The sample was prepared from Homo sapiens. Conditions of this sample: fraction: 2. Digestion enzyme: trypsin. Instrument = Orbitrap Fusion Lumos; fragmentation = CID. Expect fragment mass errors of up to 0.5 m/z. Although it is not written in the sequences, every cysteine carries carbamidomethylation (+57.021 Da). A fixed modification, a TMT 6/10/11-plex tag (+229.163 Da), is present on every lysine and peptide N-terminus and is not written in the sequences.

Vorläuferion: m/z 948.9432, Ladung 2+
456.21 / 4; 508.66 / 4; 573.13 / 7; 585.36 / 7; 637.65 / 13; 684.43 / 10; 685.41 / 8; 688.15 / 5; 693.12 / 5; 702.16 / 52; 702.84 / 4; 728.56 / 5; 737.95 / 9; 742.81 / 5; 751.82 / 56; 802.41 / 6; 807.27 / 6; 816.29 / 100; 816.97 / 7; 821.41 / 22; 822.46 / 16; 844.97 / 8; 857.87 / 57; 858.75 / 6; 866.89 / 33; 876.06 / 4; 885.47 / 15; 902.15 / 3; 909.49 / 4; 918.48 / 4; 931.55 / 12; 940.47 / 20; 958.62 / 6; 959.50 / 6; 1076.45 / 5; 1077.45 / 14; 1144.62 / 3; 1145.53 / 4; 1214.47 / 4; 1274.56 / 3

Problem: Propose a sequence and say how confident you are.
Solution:
1. PEEVHHGEEEVETF (prob. 99%)

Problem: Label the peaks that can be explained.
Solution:
m/z 1076.45: y9
m/z 456.21: b2
m/z 585.36: b3
m/z 684.43: b4
m/z 821.41: b5
m/z 958.62: b6
m/z 1144.62: b8
m/z 637.65: b9 2+
m/z 702.16: b10 2+
m/z 751.82: b11 2+
m/z 816.29: b12 2+
m/z 866.89: b13 2+

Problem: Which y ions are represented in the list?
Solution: y9.

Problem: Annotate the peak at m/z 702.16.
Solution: m/z 702.16 is due to b10 2+, that is, the first 10 residues (PEEVHHGEEE), charge 2+.

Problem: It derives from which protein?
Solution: Heat shock protein HSP 90-beta (HSP90AB1, P08238), residues 2 to 15 (other genes whose proteins hold it: 1).